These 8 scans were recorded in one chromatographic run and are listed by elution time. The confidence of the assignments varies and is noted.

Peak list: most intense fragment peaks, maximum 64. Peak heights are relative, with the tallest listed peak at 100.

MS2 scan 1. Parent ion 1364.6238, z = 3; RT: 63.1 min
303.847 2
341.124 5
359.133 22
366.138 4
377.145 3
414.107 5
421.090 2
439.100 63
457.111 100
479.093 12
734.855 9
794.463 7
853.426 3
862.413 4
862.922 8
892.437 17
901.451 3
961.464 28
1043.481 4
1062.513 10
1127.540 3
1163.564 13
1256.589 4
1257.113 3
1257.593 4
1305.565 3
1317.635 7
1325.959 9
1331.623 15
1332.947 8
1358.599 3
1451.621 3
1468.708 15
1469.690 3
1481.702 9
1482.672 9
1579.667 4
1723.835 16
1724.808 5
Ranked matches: {"TQSEESRPQS[Phospho]LQQPATSTTETPASPAHTTPQTQSTSGR via the M+1 peak": "25%", "TQS[Phospho]EESRPQSLQQPATSTTETPASPAHTTPQTQSTSGR via the M+1 peak": "10%", "T[Phospho]QSEESRPQSLQQPATSTTETPASPAHTTPQTQSTSGR via the M+1 peak": "10%", "TQSEES[Phospho]RPQSLQQPATSTTETPASPAHTTPQTQSTSGR via the M+1 peak": "10%"}
Too few site-determining ions to place the modification firmly.
Measured neutral mass: 4090.850 Da (M+1 peak)
Peak identities (best match): 734.855 y14²⁺; 853.426 y17-H2O²⁺; 862.413 y17²⁺; 862.922 y17²⁺ isotope; 961.464 y9; 1043.481 b9; 1062.513 y10; 1163.564 y11; 1256.589 y25²⁺; 1305.565 b11-H2O; 1331.623 p-H3PO4³⁺; 1358.599 p-NH3³⁺; 1451.621 b12; 1468.708 y14; 1481.702 b13-H3PO4; 1579.667 b13; 1723.835 y17

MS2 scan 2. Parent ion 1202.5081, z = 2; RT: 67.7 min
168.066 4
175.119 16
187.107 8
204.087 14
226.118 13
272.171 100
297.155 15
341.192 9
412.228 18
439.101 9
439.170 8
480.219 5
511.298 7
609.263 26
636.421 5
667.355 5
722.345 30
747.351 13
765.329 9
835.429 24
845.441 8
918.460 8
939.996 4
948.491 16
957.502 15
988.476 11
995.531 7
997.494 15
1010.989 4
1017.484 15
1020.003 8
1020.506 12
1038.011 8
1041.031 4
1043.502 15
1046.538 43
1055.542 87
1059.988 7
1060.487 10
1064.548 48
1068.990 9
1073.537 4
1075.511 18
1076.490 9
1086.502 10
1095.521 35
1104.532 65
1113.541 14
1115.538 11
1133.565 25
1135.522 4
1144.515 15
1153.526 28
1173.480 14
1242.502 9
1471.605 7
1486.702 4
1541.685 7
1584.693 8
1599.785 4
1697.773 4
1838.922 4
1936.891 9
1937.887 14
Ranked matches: {"VDHGAEIITQS[Phospho]PGRSS[Phospho]VAS[Phospho]PR": "55%", "VDHGAEIITQS[Phospho]PGRS[Phospho]SVAS[Phospho]PR": "45%"}
Too few site-determining ions to place the modification firmly.
Measured neutral mass: 2403.002 Da
Peak identities (best match): 175.119 y1; 187.107 a2; 272.171 y2; 341.192 y3-H3PO4; 412.228 y4-H3PO4; 439.170 y3; 480.219 b5; 511.298 y5-H3PO4; 609.263 b6; 722.345 b7; 765.329 y7-H3PO4; 835.429 b8; 918.460 b9-H2O; 1075.511 y10-H3PO4; 1133.565 b11-H3PO4; 1153.526 p-H3PO4²⁺; 1173.480 y10; 1242.502 y11-H3PO4; 1471.605 y13-H3PO4; 1584.693 y14-H3PO4; 1697.773 b16-H3PO4

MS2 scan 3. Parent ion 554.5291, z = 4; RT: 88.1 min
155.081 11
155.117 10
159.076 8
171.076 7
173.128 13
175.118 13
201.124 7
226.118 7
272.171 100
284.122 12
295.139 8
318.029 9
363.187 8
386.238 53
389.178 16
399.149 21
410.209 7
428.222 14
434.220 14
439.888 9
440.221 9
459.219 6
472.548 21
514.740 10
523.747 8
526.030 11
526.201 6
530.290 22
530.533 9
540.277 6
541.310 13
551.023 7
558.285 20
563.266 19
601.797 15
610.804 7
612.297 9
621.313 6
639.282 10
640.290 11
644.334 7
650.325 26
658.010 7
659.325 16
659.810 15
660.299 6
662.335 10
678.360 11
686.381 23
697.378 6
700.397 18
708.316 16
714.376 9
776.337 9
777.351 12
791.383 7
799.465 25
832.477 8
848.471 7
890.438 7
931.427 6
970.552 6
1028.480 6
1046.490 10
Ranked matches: {"LKKGESGVPGEDAGLHLSS[Phospho]PR via the M+1 peak": "80%", "LKKGESGVPGEDAGLHLS[Phospho]SPR via the M+1 peak": "5%"}
Too few site-determining ions to place the modification firmly.
Measured neutral mass: 2214.087 Da (M+1 peak)
Peak identities (best match): 175.118 y1; 272.171 y2; 284.122 internal-PGE; 399.149 internal-PGED; 428.222 y4-H3PO4; 472.548 y13³⁺; 526.201 y4; 541.310 y5-H3PO4; 610.804 y12-H3PO4²⁺; 639.282 y5; 640.290 y5 isotope; 659.325 y13-H3PO4²⁺; 678.360 y6-H3PO4; 700.397 b7; 708.316 y13²⁺; 776.337 y6; 777.351 y15-H2O²⁺; 799.465 b8; 848.471 y8-H3PO4

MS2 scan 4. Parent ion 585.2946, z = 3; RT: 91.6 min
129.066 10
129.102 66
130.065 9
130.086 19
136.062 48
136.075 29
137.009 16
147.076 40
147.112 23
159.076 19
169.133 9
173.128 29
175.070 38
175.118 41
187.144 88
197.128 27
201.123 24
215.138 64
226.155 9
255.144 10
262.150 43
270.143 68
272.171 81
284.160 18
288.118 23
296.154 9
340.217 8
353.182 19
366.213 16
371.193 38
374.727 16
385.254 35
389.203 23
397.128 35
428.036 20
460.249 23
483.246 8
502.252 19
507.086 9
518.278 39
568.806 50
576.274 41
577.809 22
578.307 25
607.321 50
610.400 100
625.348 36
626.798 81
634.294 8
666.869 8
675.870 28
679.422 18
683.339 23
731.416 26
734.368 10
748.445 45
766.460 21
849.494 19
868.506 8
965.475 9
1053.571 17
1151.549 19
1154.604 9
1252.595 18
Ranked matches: {"SSLTLTGETSS[Phospho]PKLPR": "98%"}
Protein: Intraflagellar transport 43 (IFT43, F7HDJ2) | Measured neutral mass: 1752.862 Da
Peak identities: 147.076 a2; 159.076 internal-TG; 173.128 internal-SL-CO; 175.070 b2; 175.118 y1; 187.144 internal-LT-CO; 197.128 internal-LT-H2O; 201.123 internal-SL; 215.138 internal-LT; 226.155 internal-PK; 255.144 y2-NH3; 270.143 b3-H2O; 272.171 y2; 288.118 internal-TGE; 340.217 y6-H3PO4²⁺; 371.193 b4-H2O; 385.254 y3; 389.203 b4; 483.246 y8²⁺; 576.274 y10²⁺; 577.809 y11-H3PO4²⁺; 578.307 y11-H3PO4²⁺ isotope; 610.400 y5; 626.798 y11²⁺; 679.422 y6-H3PO4; 683.339 y12²⁺; 766.460 y7-H3PO4; 965.475 y8; 1053.571 y10-H3PO4; 1151.549 y10; 1154.604 y11-H3PO4; 1252.595 y11

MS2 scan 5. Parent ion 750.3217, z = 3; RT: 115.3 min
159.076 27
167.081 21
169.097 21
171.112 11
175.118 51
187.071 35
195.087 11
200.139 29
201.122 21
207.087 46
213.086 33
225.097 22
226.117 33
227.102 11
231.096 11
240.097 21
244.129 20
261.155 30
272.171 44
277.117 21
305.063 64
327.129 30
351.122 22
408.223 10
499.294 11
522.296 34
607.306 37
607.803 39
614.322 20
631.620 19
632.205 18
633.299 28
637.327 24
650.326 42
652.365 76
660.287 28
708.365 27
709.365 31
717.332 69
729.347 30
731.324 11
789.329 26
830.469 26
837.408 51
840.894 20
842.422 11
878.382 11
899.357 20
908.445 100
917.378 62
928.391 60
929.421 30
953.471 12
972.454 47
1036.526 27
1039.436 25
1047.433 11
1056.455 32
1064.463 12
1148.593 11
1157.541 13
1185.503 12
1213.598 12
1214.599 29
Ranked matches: {"HS[Phospho]PTEYEESAKAEADAYIR via the M+2 peak": "85%", "HSPT[Phospho]EYEESAKAEADAYIR via the M+2 peak": "10%"}
Too few site-determining ions to place the modification firmly.
Measured neutral mass: 2247.943 Da (M+2 peak)
Peak identities (best match): 175.118 y1; 207.087 b2-H3PO4; 305.063 b2; 522.296 y4; 632.205 b5; 637.327 y5; 708.365 y6; 709.365 y6 isotope; 837.408 y7; 908.445 y8

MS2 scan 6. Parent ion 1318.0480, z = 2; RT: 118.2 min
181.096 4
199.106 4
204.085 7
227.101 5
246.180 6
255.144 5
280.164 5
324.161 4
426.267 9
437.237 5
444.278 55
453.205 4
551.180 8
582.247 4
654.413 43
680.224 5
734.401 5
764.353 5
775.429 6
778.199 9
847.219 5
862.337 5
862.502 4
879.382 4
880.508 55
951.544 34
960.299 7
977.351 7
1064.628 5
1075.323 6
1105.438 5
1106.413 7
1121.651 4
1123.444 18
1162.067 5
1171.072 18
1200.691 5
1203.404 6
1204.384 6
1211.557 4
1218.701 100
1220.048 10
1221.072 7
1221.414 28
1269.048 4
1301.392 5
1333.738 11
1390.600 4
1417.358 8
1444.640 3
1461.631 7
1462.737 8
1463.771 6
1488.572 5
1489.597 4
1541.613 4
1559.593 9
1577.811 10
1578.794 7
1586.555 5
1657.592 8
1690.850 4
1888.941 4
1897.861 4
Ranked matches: {"KGS[Phospho]S[Phospho]EES[Phospho]LDEDPGLAPEPLPTVK": "95%"}
Measured neutral mass: 2634.081 Da
Peak identities: 181.096 internal-PT-H2O; 199.106 internal-PT; 227.101 internal-PE; 246.180 y2; 255.144 b3-H3PO4; 426.267 y4-H2O; 437.237 internal-PEPL; 444.278 y4; 551.180 b5-H3PO4; 654.413 y6; 680.224 b6-H3PO4; 778.199 b6; 847.219 b7-H3PO4; 862.502 y8-H2O; 880.508 y8; 951.544 y9; 960.299 b8-H3PO4; 1064.628 y10; 1075.323 b9-H3PO4; 1121.651 y11; 1200.691 y12-H2O; 1218.701 y12; 1269.048 p-H3PO4²⁺; 1333.738 y13; 1586.555 b14-H3PO4; 1657.592 b15-H3PO4; 1888.941 y18-H3PO4

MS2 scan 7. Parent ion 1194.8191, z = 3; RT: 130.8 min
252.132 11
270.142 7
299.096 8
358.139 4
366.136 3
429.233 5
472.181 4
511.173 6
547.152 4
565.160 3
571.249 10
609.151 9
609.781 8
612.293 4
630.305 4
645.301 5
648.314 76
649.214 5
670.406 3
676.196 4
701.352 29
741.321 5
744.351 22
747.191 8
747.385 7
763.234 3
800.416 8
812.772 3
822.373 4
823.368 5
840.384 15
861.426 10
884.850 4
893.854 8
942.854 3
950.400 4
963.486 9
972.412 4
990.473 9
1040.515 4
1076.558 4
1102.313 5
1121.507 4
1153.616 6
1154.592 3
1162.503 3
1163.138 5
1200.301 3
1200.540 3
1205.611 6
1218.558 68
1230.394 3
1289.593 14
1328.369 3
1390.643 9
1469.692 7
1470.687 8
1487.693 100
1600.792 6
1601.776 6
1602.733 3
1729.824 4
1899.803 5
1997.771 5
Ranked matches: {"GGDS[Phospho]PDS[Phospho]S[Phospho]PEEQKSVIEIPTAPMENVPSTESK": "60%", "GGDS[Phospho]PDSS[Phospho]PEEQKS[Phospho]VIEIPTAPMENVPSTESK": "20%"}
Too few site-determining ions to place the modification firmly.
Measured neutral mass: 3581.435 Da
Peak identities (best match): 252.132 internal-PTA-H2O; 270.142 internal-PTA; 299.096 b4-H3PO4; 358.139 internal-PME; 429.233 internal-SVIE; 472.181 internal-PMEN; 511.173 b6-H3PO4; 571.249 internal-PMENV; 609.151 b6; 609.781 y11²⁺; 612.293 internal-PEEQK; 630.305 y6-H2O; 645.301 y12²⁺; 648.314 y6; 744.351 y14²⁺; 747.385 y7; 861.426 y8; 990.473 y9; 1121.507 y10; 1200.301 b11-H3PO4; 1200.540 y11-H2O; 1218.558 y11; 1289.593 y12; 1328.369 b12-H3PO4; 1390.643 y13; 1469.692 y14-H2O; 1470.687 y14-H2O isotope; 1487.693 y14; 1600.792 y15; 1729.824 y16; 1997.771 b18-H3PO4

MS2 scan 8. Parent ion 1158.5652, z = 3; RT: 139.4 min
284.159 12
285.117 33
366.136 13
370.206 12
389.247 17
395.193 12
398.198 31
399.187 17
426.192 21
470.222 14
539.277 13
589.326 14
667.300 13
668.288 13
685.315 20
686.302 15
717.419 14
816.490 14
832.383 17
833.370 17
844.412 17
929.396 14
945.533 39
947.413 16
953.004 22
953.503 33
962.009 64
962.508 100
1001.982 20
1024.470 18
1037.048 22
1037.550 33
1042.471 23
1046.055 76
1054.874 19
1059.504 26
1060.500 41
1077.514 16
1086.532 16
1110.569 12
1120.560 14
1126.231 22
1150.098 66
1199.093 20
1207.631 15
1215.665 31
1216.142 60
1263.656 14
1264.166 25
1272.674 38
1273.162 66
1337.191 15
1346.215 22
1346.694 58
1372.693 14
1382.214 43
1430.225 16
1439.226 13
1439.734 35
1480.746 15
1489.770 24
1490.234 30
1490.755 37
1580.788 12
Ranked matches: {"SQSLT[Phospho]NAFN[Deamidated]LPEPAPPRPSLSQDEVKAETIR": "80%", "SQSLT[Phospho]N[Deamidated]AFNLPEPAPPRPSLSQDEVKAETIR": "10%"}
Measured neutral mass: 3472.674 Da
Peak identities (best match): 285.117 b3-H2O; 389.247 y3; 395.193 internal-PEPA; 398.198 b4-H2O; 399.187 b4-NH3; 589.326 y5; 717.419 y6; 816.490 y7; 945.533 y8; 953.004 y17-H2O²⁺; 953.503 y17-NH3²⁺; 962.009 y17²⁺; 962.508 y17²⁺ isotope; 1037.048 y19-H2O²⁺; 1037.550 y19-NH3²⁺; 1046.055 y19²⁺; 1059.504 b10-H3PO4; 1110.569 y20²⁺; 1150.098 y21-H2O²⁺; 1264.166 y23-H2O²⁺; 1273.162 y23²⁺; 1346.694 y24²⁺; 1382.214 y25²⁺; 1430.225 y26-H2O²⁺; 1439.226 y26²⁺; 1439.734 y26²⁺ isotope; 1480.746 y27-H3PO4²⁺; 1580.788 y29-H3PO4²⁺

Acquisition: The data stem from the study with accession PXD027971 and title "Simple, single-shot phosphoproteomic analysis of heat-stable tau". The study covers Macaca mulatta and Rattus norvegicus. Sample conditions: material: dorsolateral prefrontal cortex; time: 25.3 years of age; age group: aged; extract: heat-stable fraction, TiO2 phosphopeptide enrichment. The peptides result from digestion with trypsin. Which instrument? Q Exactive.